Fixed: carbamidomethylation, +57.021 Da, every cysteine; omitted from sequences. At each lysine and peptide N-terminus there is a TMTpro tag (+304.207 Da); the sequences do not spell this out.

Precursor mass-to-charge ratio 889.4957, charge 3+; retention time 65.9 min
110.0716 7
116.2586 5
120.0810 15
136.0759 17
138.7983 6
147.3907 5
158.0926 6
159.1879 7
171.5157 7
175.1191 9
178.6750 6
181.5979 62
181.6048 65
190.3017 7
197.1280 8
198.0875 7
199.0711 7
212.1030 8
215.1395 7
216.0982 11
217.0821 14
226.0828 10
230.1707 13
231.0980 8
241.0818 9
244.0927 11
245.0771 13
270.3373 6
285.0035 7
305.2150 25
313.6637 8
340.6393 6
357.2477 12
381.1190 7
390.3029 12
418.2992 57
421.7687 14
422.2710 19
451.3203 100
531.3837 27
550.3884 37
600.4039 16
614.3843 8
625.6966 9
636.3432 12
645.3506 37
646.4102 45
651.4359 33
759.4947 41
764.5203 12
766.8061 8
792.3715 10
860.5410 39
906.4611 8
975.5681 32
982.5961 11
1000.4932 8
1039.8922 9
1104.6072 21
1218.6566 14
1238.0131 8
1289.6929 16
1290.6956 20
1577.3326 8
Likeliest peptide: LIS[Formyl]LTDENALAGNEELTVK, 90%
Modifications: formylation on S3
Formula: C104[13C]14H198N24[15N]4O40
Calculated mass: 2665.4671 Da
Mass error: -0.7 ppm
Bonds covered: 13 of 18
From protein: Endoplasmin (Hsp90b1, P08113)
Location: 117-135
Species: Mus musculus
Measured neutral mass: 2665.465 Da
Residues whose order the peaks leave open: L10-E15
Fragment ions:
197.1280	LT-H2O internal
199.0711	TD-H2O internal
215.1395	LT internal
216.0982	EN-CO internal
217.0821	TD internal
226.0828	EN-H2O internal
244.0927	EN internal
245.0771	DE internal
305.2150	cleaved tag
390.3029	a1
418.2992	b1
451.3203	y1
531.3837	b2
550.3884	y2
646.4102	b3
651.4359	y3
759.4947	b4
764.5203	y4
860.5410	b5
975.5681	b6
1104.6072	b7
1218.6566	b8
1289.6929	b9
1290.6956	b9 isotope

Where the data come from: Organism(s): Mus musculus. Sample details: multiplex: pooled TMTpro-16plex channels of mixed experimental conditions. Protein cleavage by trypsin. MS2 spectra: HCD, acquired on Orbitrap Eclipse.